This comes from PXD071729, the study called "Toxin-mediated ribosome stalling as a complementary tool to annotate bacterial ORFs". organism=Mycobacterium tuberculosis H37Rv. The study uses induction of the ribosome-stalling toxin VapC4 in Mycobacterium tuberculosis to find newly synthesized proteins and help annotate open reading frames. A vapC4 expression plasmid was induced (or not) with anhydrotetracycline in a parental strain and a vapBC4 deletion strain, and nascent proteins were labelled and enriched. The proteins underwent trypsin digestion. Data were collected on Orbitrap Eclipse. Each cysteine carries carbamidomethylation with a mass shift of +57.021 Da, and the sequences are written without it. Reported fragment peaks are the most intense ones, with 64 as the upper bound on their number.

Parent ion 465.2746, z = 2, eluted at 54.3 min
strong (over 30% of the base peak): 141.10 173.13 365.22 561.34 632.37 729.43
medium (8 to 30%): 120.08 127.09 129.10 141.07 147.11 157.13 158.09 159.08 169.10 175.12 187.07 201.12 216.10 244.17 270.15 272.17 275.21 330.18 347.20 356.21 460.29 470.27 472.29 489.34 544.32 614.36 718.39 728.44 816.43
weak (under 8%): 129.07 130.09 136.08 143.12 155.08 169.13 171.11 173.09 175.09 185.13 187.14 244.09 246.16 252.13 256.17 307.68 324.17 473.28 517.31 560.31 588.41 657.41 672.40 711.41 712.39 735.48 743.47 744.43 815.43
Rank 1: SLPATLTAR
Match probability: 0.99
Mods: none; Formula: C40H72N12O13; Monoisotopic mass: 928.5342 Da; Precursor mass error: +0.5 ppm; Backbone bonds with an ion: 7 of 8; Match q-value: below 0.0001; Source protein: HTH-type transcriptional repressor Rv2887 (Rv2887, P9WME9); Organism: Mycobacterium tuberculosis; Residues the ladder does not order: S1-L2
Peak identities:
175.12: y1
246.16: y2
347.20: y3
460.29: y4
561.34: y5
632.37: y6
729.43: y7
365.22: y7++
201.12: b2
158.09: y1-NH3
330.18: y3-NH3
272.17: y5-H2O++
614.36: y6-H2O
307.68: y6-H2O++
711.41: y7-H2O
712.39: y7-NH3
356.21: y7-H2O++
173.13: a2
141.10: internal-PA-CO
155.08: internal-AT-H2O
169.10: internal-PA
173.09: internal-AT
252.13: internal-PAT-H2O
270.15: internal-PAT